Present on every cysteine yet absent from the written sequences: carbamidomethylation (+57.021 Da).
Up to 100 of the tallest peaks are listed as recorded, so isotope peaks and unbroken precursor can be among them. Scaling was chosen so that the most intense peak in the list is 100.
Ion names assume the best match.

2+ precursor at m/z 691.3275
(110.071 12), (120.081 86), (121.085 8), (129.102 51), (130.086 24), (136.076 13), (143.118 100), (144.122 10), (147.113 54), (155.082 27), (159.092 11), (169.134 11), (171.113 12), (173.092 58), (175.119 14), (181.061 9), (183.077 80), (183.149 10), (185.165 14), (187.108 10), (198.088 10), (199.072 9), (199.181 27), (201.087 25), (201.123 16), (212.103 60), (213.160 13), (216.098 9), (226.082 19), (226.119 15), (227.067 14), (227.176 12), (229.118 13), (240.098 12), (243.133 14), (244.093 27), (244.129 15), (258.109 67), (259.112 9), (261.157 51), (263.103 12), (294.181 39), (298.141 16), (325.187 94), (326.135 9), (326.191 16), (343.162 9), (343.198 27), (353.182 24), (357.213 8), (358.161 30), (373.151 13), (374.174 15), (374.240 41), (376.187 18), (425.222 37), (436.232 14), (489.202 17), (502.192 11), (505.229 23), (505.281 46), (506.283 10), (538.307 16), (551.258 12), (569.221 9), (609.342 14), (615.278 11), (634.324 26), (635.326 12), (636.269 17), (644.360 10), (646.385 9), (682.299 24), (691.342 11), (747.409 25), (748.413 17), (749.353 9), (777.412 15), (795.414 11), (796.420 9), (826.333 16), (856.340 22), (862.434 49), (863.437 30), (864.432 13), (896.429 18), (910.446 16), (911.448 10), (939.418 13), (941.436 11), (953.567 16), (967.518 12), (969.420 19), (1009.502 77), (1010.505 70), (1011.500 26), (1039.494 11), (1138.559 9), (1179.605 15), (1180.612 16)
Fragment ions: 147.113 [y1 +K], 294.181 [y2 +F], 425.222 [y3 +M], 538.307 [y4 +I], 609.342 [y5 +A], 795.414 [y6 +W], 910.446 [y7 +D], 1039.494 [y8 +E], 1138.559 [y9 +V], 244.093 [b2 +QD], 343.162 [b3 +V], 129.102 [y1-H2O], 130.086 [y1-NH3], 226.082 [b2-H2O], 227.067 [b2-NH3], 326.135 [b3-NH3], 569.221 [b5-H2O], 826.333 [b7-H2O], 939.418 [b8-H2O], 216.098 [a2], 373.151 [internal-DWA], 502.192 [internal-EDWA], 120.081 [immonium F], 159.092 [immonium W], 121.085 [immonium F M+1], 796.420 [y6 M+1], 911.448 [y7 M+1]
Peptide call: QDVEDWAIMFK 99%
Molecular formula: C63H92N14O19S | Monoisotopic mass: 1380.6384 Da | Organism: Dehalobacter restrictus | Precursor neutral mass: 1380.640 Da | Order not fixed by the main ion series: Q1-D2
Probably co-isolated: EAGIFDLEMLNK, charge 2, m/z 690.35; its peaks: 201.087 [b2], 258.109 [b3], 261.157 [y2], 374.240 [y3], 505.281 [y4], 634.324 [y5], 747.409 [y6], 862.434 [y7], 1009.502 [y8], 1179.605 [y10]

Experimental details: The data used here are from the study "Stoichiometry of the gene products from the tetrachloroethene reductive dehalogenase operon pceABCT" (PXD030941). Derived from Dehalobacter restrictus. Protease for the digest: trypsin. The instrument in this experiment was Orbitrap Exploris 480; ions were fragmented by HCD.